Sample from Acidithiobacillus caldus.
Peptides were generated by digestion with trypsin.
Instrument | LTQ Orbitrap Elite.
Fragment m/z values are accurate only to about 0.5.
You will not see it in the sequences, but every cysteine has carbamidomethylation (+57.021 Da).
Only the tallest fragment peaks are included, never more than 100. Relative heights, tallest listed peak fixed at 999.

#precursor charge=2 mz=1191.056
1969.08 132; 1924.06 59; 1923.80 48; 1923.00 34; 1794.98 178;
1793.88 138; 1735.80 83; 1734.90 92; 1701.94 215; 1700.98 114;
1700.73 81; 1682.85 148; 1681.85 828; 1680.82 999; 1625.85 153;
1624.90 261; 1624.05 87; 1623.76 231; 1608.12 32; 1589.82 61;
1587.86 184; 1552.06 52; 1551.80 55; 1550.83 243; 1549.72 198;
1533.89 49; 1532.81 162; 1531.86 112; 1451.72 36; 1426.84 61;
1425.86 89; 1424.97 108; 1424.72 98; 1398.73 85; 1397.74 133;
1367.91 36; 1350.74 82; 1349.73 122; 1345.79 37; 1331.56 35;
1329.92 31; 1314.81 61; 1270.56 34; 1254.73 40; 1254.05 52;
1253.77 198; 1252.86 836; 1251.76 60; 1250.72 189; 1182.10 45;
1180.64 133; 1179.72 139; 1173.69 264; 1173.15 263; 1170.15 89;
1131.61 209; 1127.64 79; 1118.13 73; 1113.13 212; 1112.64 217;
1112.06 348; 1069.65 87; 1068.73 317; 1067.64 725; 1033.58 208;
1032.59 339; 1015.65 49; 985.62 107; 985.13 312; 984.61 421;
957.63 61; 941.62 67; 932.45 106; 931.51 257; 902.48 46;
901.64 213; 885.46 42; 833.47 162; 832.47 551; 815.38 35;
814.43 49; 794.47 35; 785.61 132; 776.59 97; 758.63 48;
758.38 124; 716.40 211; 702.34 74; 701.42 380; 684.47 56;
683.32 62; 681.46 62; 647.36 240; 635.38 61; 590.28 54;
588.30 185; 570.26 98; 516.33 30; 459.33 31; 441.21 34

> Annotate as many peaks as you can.
590.28 y_6, 647.36 y_7, 832.47 y_9, 931.51 y_10, 1032.59 y_11, 1179.72 y_12, 1250.72 y_13, 1397.74 y_14, 1623.76 y_16, 1680.82 y_17, 1793.88 y_18, 1923.00 y_19, 1112.06 y_21^2, 459.33 b_4, 588.30 b_5, 701.42 b_6, 758.38 b_7, 984.61 b_9, 1131.61 b_10, 1349.73 b_12, 1549.72 b_14, 1734.90 b_16, 1118.13 b_22^2, 516.33 y_5-NH3, 814.43 y_9-H2O, 1015.65 y_11-NH3, 441.21 b_4-H2O, 570.26 b_5-H2O, 683.32 b_6-H2O, 1331.56 b_12-H2O, 1531.86 b_14-H2O, 1589.82 b_15-NH3, 1182.10 precursor-H2O^2, 702.34 b_6 M+1, 833.47 y_9 M+1, 932.45 y_10 M+1, 1033.58 y_11 M+1, 1251.76 y_13 M+1, 1350.74 b_12 M+1, 1398.73 y_14 M+1, 1681.85 y_17 M+1, 1735.80 b_16 M+1, 1794.98 y_18 M+1, 1923.80 y_19 M+1

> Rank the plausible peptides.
{"TGHYEIGPEFAFTVGQGGPSSDK": 0.99}

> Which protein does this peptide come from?
Uncharacterized protein (BAE27_11015, A0A1E7YL00), residues 35 to 57.

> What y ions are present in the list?
y6, y7, y9, y10, y11, y12, y13, y14, y16, y17, y18, y19 and y21.

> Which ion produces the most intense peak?
m/z 1680.82 is y_17: the last 17 residues (GPEFAFTVGQGGPSSDK), charge 1+.

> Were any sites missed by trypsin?
Missed cleavages: none.